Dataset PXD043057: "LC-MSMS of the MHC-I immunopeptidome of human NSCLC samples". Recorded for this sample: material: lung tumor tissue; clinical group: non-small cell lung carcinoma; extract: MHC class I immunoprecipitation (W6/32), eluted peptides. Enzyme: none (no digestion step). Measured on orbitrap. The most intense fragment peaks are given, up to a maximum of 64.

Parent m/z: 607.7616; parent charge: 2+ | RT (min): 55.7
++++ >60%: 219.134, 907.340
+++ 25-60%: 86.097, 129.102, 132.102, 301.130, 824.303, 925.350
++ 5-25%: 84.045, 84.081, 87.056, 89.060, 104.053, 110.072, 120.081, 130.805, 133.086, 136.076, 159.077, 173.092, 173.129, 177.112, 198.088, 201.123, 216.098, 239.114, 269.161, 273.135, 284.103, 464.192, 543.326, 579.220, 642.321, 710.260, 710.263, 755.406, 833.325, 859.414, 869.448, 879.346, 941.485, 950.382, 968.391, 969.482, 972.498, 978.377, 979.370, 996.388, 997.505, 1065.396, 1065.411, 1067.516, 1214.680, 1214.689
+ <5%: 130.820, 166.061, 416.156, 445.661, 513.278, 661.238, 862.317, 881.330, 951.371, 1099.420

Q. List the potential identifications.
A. {"YHYDMNTASL": 0.99}

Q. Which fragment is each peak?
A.
219.134  y2
907.340  b7-H2O
86.097  immonium L/I
925.350  b7
132.102  y1
824.303  b6
301.130  b2
110.072  immonium H
579.220  b4
996.388  b8
201.123  y2-H2O
710.260  b5
978.377  b8-H2O
464.192  b3
136.076  immonium Y
159.077  int(AS)
968.391  a8
198.088  int(NT-H2O)
87.056  immonium N
104.053  immonium M
1065.411  b9-H2O
273.135  a2
979.370  b8-NH3
216.098  int(NT)
173.092  int(TA)
416.156  int(HYD)

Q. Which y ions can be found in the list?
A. y1 and y2.